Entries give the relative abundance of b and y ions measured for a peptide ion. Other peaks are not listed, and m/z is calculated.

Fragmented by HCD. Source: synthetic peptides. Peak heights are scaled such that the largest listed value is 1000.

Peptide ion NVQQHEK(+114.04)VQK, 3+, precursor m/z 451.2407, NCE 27
147.113   270 y1
214.119   320 b2
275.171   90 y2
374.240   80 y3
441.743   240 y6^2+
505.773   160 y7^2+
569.802   1000 y8^2+
616.378   110 y4
619.336   540 y9^2+
745.420   190 y5
882.479   170 y6

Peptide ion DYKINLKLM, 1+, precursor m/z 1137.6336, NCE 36
263.142   40 y2
279.098   120 b2
391.237   260 y3
407.193   350 b3
504.321   70 y4
520.277   1000 b4
618.364   160 y5
634.320   780 b5
731.448   70 y6
747.404   570 b6
859.543   60 y7
875.499   230 b7
988.583   250 b8
1022.607   50 y8

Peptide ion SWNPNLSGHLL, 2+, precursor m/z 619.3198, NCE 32
132.102   120 y1
245.186   90 y2
274.119   830 b2
382.245   80 y3
388.162   100 b3
425.743   180 y8^2+
439.266   100 y4
482.764   60 y9^2+
526.298   200 y5
553.773   40 b10^2+
639.382   100 y6
753.425   140 y7
850.478   1000 y8
964.521   350 y9

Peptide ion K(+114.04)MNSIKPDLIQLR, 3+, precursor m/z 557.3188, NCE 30
175.119   60 y1
288.203   40 y2
374.186   90 b2
416.262   140 y3
427.758   630 y7^2+
457.250   20 b7^2+
488.229   50 b3
491.806   260 y8^2+
514.763   40 b8^2+
529.346   170 y4
571.305   20 b9^2+
575.261   60 b4
591.864   110 y10^2+
642.430   260 y5
648.885   720 y11^2+
688.345   260 b5
714.406   400 y12^2+
757.457   190 y6
816.440   40 b6
854.509   1000 y7
982.604   120 y8

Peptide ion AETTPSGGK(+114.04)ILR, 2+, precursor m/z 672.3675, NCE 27
175.119   100 y1
201.087   170 b2
288.203   40 y2
302.135   90 b3
403.182   70 b4
471.280   480 y8^2+
521.804   140 y9^2+
572.328   40 y10^2+
757.468   50 y6
844.500   80 y7
941.553   1000 y8
1042.600   90 y9
1143.648   70 y10

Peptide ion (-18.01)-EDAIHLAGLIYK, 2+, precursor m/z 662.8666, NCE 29
147.113   470 y1
298.103   70 b3
310.176   1000 y2
411.187   40 b4
423.260   150 y3
451.740   20 b9^2+
457.777   750 y8^2+
514.319   140 y9^2+
536.344   30 y4
548.246   670 b5
549.837   310 y10^2+
593.366   240 y5
661.330   480 b6
664.403   670 y6
732.367   300 b7
777.487   690 y7
789.389   240 b8
902.473   830 b9
914.546   390 y8
1015.557   800 b10
1027.630   30 y9
1178.620   220 b11